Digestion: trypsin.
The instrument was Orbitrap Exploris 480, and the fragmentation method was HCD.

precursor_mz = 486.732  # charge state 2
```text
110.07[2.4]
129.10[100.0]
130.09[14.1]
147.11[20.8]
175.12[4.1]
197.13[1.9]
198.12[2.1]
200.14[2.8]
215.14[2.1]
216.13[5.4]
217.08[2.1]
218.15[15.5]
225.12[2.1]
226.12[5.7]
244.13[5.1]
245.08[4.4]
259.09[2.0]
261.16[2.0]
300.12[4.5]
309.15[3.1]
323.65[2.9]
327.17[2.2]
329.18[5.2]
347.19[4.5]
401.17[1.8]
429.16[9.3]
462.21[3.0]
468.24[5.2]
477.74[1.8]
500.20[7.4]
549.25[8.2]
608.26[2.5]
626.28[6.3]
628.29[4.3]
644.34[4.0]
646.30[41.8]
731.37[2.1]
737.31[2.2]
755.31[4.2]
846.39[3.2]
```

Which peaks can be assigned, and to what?
147.11 y1, 218.15 y2, 347.19 y3, 462.21 y4, 549.25 y5, 646.30 y6, 323.65 y6^2, 327.17 b3, 626.28 b6, 755.31 b7, 129.10 y1-18, 130.09 y1-17, 200.14 y2-18, 329.18 y3-18, 628.29 y6-18, 309.15 b3-18, 608.26 b6-18, 737.31 b7-18, 198.12 int SK-18, 216.13 int SK, 217.08 int DE-28, 245.08 int DE, 300.12 int PSD, 429.16 int PSDE, 500.20 int PSDEA

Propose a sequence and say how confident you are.
[Gln->pyro-Glu]-QSKPSDEAK
How sure: firm, 99%

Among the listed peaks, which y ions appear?
y1, y2, y3, y4, y5 and y6.

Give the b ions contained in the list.
b3, b6 and b7.

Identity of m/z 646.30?
Identity of m/z 646.30: y6 - the last 6 residues (PSDEAK), charge 1+.